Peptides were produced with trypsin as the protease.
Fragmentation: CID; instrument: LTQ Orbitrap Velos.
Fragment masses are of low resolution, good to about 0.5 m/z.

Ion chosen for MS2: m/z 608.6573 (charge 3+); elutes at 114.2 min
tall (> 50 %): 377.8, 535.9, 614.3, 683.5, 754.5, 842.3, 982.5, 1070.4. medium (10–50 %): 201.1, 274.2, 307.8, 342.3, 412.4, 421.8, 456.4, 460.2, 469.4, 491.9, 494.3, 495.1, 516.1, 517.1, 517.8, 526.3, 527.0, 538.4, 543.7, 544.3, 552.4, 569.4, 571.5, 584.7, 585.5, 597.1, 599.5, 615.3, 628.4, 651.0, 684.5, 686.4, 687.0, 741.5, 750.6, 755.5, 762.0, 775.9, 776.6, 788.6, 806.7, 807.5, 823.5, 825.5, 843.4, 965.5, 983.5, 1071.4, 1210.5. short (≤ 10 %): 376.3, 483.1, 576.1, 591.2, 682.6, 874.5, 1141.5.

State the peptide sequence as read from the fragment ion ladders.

Precursor: m/z 608.6573; charge: 3+; neutral mass: 1822.950 Da.

Take water plus a proton (19.018) as the start and read the y series from the C-terminus:
y2 274.2: +255.2 = possibly R + V
y3 460.2: +186.0 = W
y4 517.1: +56.9 = G
y5 614.3: +97.2 = P
y6 842.3: +228.0 = C(+125.05)
y7 1070.4: +228.1 = C(+125.05)
y8 1141.5: +71.1 = A
From the final y ion to the full peptide (MH+): 682.5 = unidentified residues

Start at 1.007 (a proton) and follow the b series from the N-terminus:
b2 456.4: +455.4 = possibly E + P, or L/I + L/I, after taking off the terminal +229.16
b3 569.4: +113.0 = L/I
b4 683.5: +114.1 = N
b5 754.5: +71.0 = A
b6 982.5: +228.0 = C(+125.05)
b7 1210.5: +228.0 = C(+125.05)

These steps get as far as <455.4>LNAC(+125.05)C(+125.05)PGW<255.2>, leaving the gaps open. L = Leu or Ile.

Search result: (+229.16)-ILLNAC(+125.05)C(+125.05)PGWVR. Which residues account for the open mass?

- (+229.16)-IL: calculated 455.331, observed 455.4
- VR: calculated 255.170, observed 255.2
Total: 1822.943 Da calculated, 1822.950 Da from the precursor.

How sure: high
Peak identities:
y2 274.2
y3 460.2
y4 517.1
y5 614.3
y5++ 307.8
y6 842.3
y6++ 421.8
y7 1070.4
y7++ 535.9
y8 1141.5
y8++ 571.5
y9++ 628.4
y11++ 741.5
b2 456.4
b3 569.4
b4 683.5
b5 754.5
b6 982.5
b6++ 491.9
b7 1210.5
b10++ 775.9
b11++ 825.5
b6-NH3 965.5
y5 isotope 615.3
b4 isotope 684.5
b5 isotope 755.5
y6 isotope 843.4
b6 isotope 983.5
y7 isotope 1071.4